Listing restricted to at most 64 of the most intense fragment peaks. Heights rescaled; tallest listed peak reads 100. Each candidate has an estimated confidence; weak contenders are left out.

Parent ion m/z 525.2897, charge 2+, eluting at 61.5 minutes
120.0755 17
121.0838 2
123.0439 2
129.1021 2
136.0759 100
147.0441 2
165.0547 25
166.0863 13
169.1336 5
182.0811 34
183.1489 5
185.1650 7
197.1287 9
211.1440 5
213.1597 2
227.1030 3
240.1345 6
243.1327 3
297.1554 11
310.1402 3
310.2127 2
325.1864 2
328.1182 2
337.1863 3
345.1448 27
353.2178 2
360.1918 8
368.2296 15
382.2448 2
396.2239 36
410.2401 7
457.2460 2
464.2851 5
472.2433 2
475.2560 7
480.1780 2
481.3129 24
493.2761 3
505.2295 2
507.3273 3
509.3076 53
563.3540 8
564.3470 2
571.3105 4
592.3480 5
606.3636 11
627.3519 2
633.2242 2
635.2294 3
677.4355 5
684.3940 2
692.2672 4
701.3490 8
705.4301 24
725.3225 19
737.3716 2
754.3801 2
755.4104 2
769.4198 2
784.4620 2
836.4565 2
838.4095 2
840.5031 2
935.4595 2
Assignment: LPAAGVPVYY - 99%
Formula: C52H76N10O13 | Theoretical neutral mass: 1048.5593 Da | Share of listed intensity explained: 65% | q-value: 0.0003 | Protein match: R3H domain-containing protein 2 (R3HDM2, Q9Y2K5) | Position in protein: 642-651 | Species: Homo sapiens | Neutral mass: 1048.565 Da
Interpreted peaks: 182.08 [y1]; 345.14 [y2]; 211.14 [b2]; 353.22 [b4]; 410.24 [b5]; 509.31 [b6]; 606.36 [b7]; 705.43 [b8]; 183.15 [a2]; 382.24 [a5]; 481.31 [a6]; 677.44 [a8]; 169.13 [internal VP-CO]; 197.13 [internal VP]; 240.13 [internal PAA]; 297.16 [internal PAAG]; 325.19 [internal AGVP]; 360.19 [internal PVY]; 396.22 [internal PAAGV]; 493.28 [internal PAAGVP]; 136.08 [imm Y]

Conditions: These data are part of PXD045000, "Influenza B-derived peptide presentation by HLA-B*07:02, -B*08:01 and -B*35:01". The sample analysed here came from Homo sapiens. Conditions of this sample: strain: C1R.B*35:01; material: B-lymphoblastoid cells; genotype: transfected with HLA-B*35:01; treatment: uninfected; extract: HLA class I peptides immunopurified with W6/32 antibody; fraction: pool 1. Prep note: protease digestion skipped. Note that the instrument was Q Exactive.